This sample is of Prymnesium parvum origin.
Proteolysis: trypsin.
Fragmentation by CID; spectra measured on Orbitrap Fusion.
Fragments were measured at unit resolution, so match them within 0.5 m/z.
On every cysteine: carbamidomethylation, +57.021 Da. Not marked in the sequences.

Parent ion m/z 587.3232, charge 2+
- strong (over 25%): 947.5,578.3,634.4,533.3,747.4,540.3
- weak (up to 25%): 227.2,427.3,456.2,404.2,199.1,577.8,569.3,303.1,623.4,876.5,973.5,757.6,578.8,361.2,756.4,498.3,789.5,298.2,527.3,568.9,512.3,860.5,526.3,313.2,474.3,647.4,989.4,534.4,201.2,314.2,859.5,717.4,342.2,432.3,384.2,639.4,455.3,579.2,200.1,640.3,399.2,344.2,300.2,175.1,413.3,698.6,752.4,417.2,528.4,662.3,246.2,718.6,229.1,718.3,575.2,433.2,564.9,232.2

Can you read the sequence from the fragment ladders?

The precursor appears at m/z 587.3232 with charge 2+; its neutral mass is 1172.632 Da.

y ladder, read from the C-terminal end, beginning with water plus a proton (19.018):
y1 175.1: +156.1 = R
y2 303.1: +128.0 = K/Q
y3 404.2: +101.1 = T
y4 533.3: +129.1 = E
y5 634.4: +101.1 = T
y6 747.4: +113.0 = L/I
y7 876.5: +129.1 = E
y8 947.5: +71.0 = A
Remainder from the last y ion to MH+: 226.1 = a gap that could be E + P, or L/I + L/I

b series read N-terminus first; origin at a proton (1.007):
b2 227.2: +226.2 = a gap that could be E + P, or L/I + L/I
b3 298.2: +71.0 = A
b4 427.3: +129.1 = E
b5 540.3: +113.0 = L/I

Sequence with mass gaps: (226.2 Da)AELTET(K/Q)R. Read L as L or I.

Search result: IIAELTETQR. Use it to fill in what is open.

II accounts for the 226.2 gap (calc. 226.168).
Peptide mass: 1172.640 Da (calculated).

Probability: 99%
What each peak is:
mz,ion
175.1,y1
199.1,a2
227.2,b2
298.2,b3
303.1,y2
399.2,a4
404.2,y3
427.3,b4
474.3,y8^2
512.3,a5
533.3,y4
534.4,y4 13C
540.3,b5
578.3,precursor-H2O^2
623.4,b6-H2O
634.4,y5
747.4,y6
752.4,b7-H2O
859.5,y7-NH3
876.5,y7
947.5,y8